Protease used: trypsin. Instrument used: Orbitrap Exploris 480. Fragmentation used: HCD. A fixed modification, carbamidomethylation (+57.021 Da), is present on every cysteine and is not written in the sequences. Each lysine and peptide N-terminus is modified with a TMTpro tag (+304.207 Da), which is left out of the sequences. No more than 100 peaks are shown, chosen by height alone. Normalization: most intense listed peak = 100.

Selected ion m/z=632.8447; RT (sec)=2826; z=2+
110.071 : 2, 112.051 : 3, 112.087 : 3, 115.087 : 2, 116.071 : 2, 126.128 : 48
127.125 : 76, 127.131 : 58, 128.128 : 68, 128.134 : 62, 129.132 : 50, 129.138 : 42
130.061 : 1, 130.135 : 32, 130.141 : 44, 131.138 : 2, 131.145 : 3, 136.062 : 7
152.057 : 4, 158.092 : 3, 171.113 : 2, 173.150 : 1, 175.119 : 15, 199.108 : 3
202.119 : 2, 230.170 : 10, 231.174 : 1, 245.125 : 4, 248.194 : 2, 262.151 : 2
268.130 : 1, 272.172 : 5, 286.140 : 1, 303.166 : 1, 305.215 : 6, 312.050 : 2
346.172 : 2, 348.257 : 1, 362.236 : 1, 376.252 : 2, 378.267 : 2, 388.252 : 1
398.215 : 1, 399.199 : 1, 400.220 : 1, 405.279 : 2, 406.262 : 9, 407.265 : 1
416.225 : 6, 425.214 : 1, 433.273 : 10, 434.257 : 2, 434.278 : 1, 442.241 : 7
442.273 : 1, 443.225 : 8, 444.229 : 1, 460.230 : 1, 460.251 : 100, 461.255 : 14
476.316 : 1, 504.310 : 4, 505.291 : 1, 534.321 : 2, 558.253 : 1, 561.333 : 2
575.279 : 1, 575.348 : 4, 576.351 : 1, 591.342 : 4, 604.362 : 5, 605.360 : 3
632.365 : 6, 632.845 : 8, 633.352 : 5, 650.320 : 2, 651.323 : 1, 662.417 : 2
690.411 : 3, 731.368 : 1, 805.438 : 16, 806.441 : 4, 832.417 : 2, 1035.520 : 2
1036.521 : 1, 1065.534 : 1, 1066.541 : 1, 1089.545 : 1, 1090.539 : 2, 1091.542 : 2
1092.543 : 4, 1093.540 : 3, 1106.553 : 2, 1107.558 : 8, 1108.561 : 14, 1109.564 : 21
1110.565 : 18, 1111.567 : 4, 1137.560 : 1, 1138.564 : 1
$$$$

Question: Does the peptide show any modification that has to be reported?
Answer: No modifications to list.

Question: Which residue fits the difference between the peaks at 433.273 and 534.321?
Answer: The gap is 101.048, which matches threonine (T), residue mass 101.048.

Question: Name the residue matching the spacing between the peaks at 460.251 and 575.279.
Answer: Measured gap 115.028 versus residue mass 115.027: a match to aspartate (D).

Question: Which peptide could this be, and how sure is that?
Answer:
- QTGVDPTSR 99%

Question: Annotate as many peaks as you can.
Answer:
mz,ion
112.087,R-NH3 immonium
126.128,reporter ion
127.125,reporter ion
127.131,reporter ion
128.128,reporter ion
128.134,reporter ion
129.132,reporter ion
129.138,reporter ion
130.135,reporter ion
130.141,reporter ion
131.138,reporter ion
131.145,reporter ion
158.092,y1-NH3
171.113,int. PT-CO
175.119,y1
199.108,int. PT
245.125,y2-NH3
262.151,y2
268.130,int. PTS-H2O
286.140,int. PTS
305.215,whole tag
346.172,y3-NH3
405.279,a1
433.273,b1
434.278,b1 M+1
442.241,y4-H2O
443.225,y4-NH3
444.229,y4-NH3 M+1
460.251,y4
461.255,y4 M+1
534.321,b2
558.253,y5-NH3
575.279,y5
591.342,b3
632.845,p++
633.352,p++ M+1
662.417,a4
690.411,b4
731.368,y7
805.438,b5
806.441,b5 M+1
832.417,y8

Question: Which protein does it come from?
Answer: Zinc finger protein 608 (ZNF608, Q9ULD9), residues 1224 to 1232.

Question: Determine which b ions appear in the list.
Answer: b1, b2, b3, b4 and b5.

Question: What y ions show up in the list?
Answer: y1, y2, y4, y5, y7 and y8.